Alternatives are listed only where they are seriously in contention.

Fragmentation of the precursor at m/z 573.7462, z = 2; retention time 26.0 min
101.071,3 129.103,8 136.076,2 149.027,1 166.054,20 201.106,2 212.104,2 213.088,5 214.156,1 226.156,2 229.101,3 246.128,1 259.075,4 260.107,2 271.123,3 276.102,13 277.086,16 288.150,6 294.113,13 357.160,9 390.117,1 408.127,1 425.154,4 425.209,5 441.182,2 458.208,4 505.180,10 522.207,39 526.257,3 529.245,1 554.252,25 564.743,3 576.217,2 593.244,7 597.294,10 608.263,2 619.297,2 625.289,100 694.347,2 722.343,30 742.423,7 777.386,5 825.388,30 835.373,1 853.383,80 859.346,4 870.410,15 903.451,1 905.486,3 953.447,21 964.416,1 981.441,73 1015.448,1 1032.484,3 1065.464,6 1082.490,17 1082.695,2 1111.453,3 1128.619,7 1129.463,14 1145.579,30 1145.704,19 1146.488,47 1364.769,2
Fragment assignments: 166.054 [y1 +M(ox)], 294.113 [y2 +Q], 425.154 [y3 +M], 522.207 [y4 +P], 593.244 [y5 +A], 859.346 [y7 +HE], 1015.448 [y8 +R], 288.150 [b2 +MR], 425.209 [b3 +H], 554.252 [b4 +E], 625.289 [b5 +A], 722.343 [b6 +P], 853.383 [b7 +M], 981.441 [b8 +Q], 276.102 [y2-H2O], 277.086 [y2-NH3], 408.127 [y3-NH3], 458.208 [y4-CH4SO], 505.180 [y4-NH3], 529.245 [y5-CH4SO], 576.217 [y5-NH3], 271.123 [b2-NH3], 608.263 [b5-NH3], 835.373 [b7-H2O], 964.416 [b8-NH3], 526.257 [a4], 597.294 [a5], 694.347 [a6], 825.388 [a7], 953.447 [a8], 564.743 [parent-H2O++], 1146.488 [parent], 201.106 [int(PM-CO)], 229.101 [int(PM)], 260.107 [int(MQ)], 357.160 [int(PMQ)], 101.071 [imm(Q)]
Peptide call: MRHEAPMQM(ox)
Estimated confidence: confident
Modified residues: oxidation on M9; Chemical formula: C45H75N15O14S3; Intensity explained: 78%; Bonds covered: 8 of 8; Protein match: Ras-related protein Rab-3C (RAB3C, Q96E17); Organism: Homo sapiens; Observed mass: 1145.478 Da

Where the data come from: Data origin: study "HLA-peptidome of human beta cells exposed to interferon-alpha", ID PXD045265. The sample comes from Homo sapiens. Immunopeptidomics of the human ECN90 beta-cell line, resting or exposed to interferon-alpha, to see how the cytokine changes the HLA class I peptide repertoire. Only interferon-alpha-treated runs are present in this subset, with biological replicates split into odd and even HPLC fractions. Protease: none. Instrument for these spectra: Q Exactive HF.